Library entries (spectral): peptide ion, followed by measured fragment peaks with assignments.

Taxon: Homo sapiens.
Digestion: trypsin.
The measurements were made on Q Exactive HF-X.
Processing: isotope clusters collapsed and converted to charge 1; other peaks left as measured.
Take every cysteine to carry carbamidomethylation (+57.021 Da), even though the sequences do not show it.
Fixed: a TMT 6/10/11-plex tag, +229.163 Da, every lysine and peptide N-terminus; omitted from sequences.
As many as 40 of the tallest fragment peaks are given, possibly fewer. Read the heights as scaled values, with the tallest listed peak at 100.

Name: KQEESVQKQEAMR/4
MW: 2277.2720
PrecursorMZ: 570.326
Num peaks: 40
158.093 2 y1-NH3+
175.119 12 y1+
214.350 2
230.171 12 whole tag
377.197 5 y3+
559.435 5 a1+
587.430 3 b1+
634.300 2 y5+
687.494 2 a2+
715.489 2 b2+
816.536 3 a3+
844.532 4 b3+
945.580 2 a4+
973.574 6 b4+
1032.613 2 a5+
1060.607 8 b5+
1159.676 3 b6+
1287.736 3 b7+
1305.714 3 y9+
1434.763 3 y10+
1563.804 2 y11+
1644.995 6 b8+
1691.863 3 y12+
1744.971 3
1745.056 2 a9+
1773.054 6 b9+
1817.005 2
1874.101 5 a10+
1891.998 2
1902.096 16 b10+
1946.011 4
1951.024 3
1964.032 14
1968.049 15
1973.134 7 b11+
2049.122 5
2104.139 16
2121.160 93
2260.268 5
2278.285 100 prec+
Estimated probability: 99%